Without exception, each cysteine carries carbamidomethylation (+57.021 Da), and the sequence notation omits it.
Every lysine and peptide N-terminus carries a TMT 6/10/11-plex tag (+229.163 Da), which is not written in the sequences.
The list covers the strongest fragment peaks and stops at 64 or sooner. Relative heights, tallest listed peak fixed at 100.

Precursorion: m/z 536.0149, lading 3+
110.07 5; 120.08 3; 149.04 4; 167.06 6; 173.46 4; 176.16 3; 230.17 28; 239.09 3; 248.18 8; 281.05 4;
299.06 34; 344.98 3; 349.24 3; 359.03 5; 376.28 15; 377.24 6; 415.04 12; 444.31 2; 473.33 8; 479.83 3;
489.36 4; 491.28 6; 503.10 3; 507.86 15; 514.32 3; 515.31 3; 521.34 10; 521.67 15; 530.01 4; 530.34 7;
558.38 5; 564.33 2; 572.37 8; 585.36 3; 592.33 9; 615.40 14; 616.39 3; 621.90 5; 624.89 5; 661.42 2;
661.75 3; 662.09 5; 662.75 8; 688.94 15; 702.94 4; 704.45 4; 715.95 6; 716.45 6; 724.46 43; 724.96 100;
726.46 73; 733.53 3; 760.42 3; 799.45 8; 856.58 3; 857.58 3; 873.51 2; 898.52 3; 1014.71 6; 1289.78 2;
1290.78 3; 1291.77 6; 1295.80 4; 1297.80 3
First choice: FNTPALKK
ID confidence: confident, 99%
Modified residues: only the fixed ones; Molecular formula: C67[13C]12H131N14[15N]3O17; Theoretical neutral mass: 1605.0222 Da; Precursor error: +0.4 ppm; Explained intensity: 22%; Source protein: Tyrosine--tRNA ligase, cytoplasmic (YARS1, P54577); Protein positions: 328-335; Protein's organism: Homo sapiens; Observed mass: 1605.023 Da
Fragment ions: y1 376.28, y2 733.53, y5 1014.71, y5++ 507.86, y6++ 558.38, y7++ 615.40, b1 377.24, b2 491.28, b3 592.33, b5 760.42, b6 873.51, a1 349.24, a3 564.33, precursor-H2O+++ 530.01, precursor-NH3+++ 530.34, imm. F 120.08, cleaved tag 230.17

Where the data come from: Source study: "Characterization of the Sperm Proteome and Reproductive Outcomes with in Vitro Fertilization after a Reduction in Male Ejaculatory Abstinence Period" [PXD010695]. This sample is of Homo sapiens origin. Experimental condition: material: sperm from semen; clinical group: normal. Proteolysis was carried out with trypsin. Data were collected with HCD fragmentation on Orbitrap Fusion.